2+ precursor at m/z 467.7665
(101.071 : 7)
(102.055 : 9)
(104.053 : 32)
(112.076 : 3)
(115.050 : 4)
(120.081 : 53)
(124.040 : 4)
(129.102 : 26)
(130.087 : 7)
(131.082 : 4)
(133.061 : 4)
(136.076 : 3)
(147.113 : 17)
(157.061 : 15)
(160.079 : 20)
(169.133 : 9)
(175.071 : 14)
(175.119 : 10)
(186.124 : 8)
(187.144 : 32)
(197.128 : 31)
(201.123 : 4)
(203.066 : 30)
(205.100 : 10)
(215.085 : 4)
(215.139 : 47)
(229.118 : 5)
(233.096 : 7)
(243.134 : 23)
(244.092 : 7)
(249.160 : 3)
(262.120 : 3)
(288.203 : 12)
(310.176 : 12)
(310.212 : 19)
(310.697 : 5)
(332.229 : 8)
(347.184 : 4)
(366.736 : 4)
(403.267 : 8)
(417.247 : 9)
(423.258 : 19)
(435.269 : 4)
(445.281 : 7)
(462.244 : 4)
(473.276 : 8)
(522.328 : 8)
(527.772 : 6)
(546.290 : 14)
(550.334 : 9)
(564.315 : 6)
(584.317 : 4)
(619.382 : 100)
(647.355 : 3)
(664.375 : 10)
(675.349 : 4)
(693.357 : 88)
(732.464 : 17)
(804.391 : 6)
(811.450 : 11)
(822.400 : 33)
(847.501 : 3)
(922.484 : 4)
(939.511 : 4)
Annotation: y1 at 147.113, y2 at 310.176, y3 at 423.258, y4 at 522.328, y5 at 619.382, y6 at 732.464, y6²⁺ at 366.736, b2 at 203.066, y1-H2O at 129.102, y1-NH3 at 130.087, a2 at 175.071, internal IPV at 310.212, internal PVLY at 473.276, imm Y at 136.076
Top candidate: SDIPVLYK
Match probability: 99%
Alternatives: none close
Modified residues: none | Error: +1.4 ppm | Bonds covered: 6 of 7 | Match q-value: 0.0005 | Neutral mass: 933.518 Da | Residues whose order the peaks leave open: S1-D2
Likely also present: MTIDQFNFAGKK (3+), giving b2 at 233.096, y3 at 332.229, y4 at 403.267, y5 at 550.334, y6 at 664.375, y7 at 811.450, y8 at 939.511

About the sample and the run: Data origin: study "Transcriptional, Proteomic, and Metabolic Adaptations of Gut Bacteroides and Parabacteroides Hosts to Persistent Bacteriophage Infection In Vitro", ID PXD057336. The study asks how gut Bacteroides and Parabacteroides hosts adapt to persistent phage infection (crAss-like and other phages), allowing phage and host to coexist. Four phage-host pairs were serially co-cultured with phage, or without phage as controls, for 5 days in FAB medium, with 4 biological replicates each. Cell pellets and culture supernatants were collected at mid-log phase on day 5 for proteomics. For digestion, trypsin was used. These are HCD spectra acquired on Orbitrap Exploris 480.